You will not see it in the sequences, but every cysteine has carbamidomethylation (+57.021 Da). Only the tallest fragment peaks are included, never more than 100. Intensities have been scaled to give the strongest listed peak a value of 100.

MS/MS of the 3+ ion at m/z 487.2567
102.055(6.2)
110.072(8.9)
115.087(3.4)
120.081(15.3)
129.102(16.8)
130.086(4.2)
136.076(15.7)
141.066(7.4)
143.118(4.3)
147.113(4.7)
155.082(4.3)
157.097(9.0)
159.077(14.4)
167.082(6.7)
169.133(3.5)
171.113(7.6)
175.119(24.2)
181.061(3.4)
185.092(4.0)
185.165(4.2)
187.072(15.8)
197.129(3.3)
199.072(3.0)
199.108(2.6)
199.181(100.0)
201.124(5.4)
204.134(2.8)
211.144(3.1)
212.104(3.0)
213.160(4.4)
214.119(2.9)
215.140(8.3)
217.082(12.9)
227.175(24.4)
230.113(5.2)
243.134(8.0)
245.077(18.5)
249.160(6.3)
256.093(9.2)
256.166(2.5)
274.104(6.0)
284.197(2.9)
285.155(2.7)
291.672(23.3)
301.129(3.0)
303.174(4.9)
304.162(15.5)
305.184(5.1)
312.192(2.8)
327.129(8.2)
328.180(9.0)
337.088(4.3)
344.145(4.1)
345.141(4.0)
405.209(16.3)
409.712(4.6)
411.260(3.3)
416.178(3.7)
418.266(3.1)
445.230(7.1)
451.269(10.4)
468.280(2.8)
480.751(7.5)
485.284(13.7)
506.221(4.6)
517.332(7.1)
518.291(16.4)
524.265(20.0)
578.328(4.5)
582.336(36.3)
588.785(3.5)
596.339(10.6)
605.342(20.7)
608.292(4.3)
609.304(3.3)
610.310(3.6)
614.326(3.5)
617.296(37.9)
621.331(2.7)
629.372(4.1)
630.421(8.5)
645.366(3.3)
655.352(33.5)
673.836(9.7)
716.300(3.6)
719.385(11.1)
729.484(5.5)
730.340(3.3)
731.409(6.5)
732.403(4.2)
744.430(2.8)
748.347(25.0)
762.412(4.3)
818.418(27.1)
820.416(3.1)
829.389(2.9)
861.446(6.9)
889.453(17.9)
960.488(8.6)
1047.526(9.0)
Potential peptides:
- LLGESAAYHITER, probability 99%
Chemical formula: C64H102N18O21; Theoretical neutral mass: 1458.7467 Da; Precursor mass error: +1.1 ppm; Bonds covered: 12 of 12; Precursor neutral mass: 1458.748 Da; Order taken from the database: none
Matched peaks: 175.119 is y1; 304.162 is y2; 405.209 is y3; 518.291 is y4; 655.352 is y5; 328.180 is y5 2+; 818.418 is y6; 409.712 is y6 2+; 889.453 is y7; 445.230 is y7 2+; 960.488 is y8; 480.751 is y8 2+; 1047.526 is y9; 524.265 is y9 2+; 588.785 is y10 2+; 617.296 is y11 2+; 673.836 is y12 2+; 227.175 is b2; 284.197 is b3; 608.292 is y11-H2O 2+; 199.181 is a2; 141.066 is SA-H2O internal; 143.118 is LG-CO internal; 159.077 is SA internal; 171.113 is LG internal; 187.072 is GE internal; 197.129 is IT-H2O internal; 199.072 is ES-H2O internal; 212.104 is SAA-H2O internal; 215.140 is IT internal; 217.082 is ES internal; 230.113 is SAA internal; 256.093 is GES-H2O internal; 274.104 is GES internal; 301.129 is YH internal; 345.141 is GESA internal; 102.055 is imm. E; 110.072 is imm. H; 136.076 is imm. Y

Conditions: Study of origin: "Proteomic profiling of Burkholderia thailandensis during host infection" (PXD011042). Species in the dataset: Homo sapiens and Burkholderia thailandensis. Conditions of this sample: extract: total lysate (input); fraction: gel band 10. The proteins had been digested by trypsin. Mass spectrometer: Q Exactive.